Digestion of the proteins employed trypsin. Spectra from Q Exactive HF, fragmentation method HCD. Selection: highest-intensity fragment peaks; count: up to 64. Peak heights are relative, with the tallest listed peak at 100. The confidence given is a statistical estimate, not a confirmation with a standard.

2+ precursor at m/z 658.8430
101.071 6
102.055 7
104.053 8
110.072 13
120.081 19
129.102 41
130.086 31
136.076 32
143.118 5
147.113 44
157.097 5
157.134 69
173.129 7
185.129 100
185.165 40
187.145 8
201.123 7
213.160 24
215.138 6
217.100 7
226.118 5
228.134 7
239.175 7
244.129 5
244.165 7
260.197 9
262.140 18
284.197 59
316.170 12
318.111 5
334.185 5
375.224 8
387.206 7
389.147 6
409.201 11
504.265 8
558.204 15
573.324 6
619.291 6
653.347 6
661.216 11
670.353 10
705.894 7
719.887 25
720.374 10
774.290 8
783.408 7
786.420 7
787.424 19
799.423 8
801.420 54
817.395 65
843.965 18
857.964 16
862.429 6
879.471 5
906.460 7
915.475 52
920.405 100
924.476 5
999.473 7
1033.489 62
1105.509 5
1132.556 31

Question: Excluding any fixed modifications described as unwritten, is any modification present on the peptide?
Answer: No, there is none to report.

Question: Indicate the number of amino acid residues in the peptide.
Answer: Its length is 12 residues.

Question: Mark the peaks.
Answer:
185.13 b2
920.41 y8
157.13 a2
817.40 y7
1033.49 y9
284.20 b3
147.11 y1
129.10 y1-H2O
185.17 internal IV-CO
1132.56 y10
130.09 y1-NH3
213.16 internal IV
558.20 internal PTDED
316.17 internal VIC
409.20 y7(2+)
260.20 y2
375.22 y3
504.27 y4
102.06 E immonium
217.10 internal IC
619.29 y5

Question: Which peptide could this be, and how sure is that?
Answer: AIVICPTDEDLK [secure, 99%]

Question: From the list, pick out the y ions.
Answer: y1, y2, y3, y4, y5, y7, y8, y9 and y10.

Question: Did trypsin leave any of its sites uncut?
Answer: Missed sites: 0.

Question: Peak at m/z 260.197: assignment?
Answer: m/z 260.197 corresponds to y2, i.e. the last 2 residues (LK), charge 1+.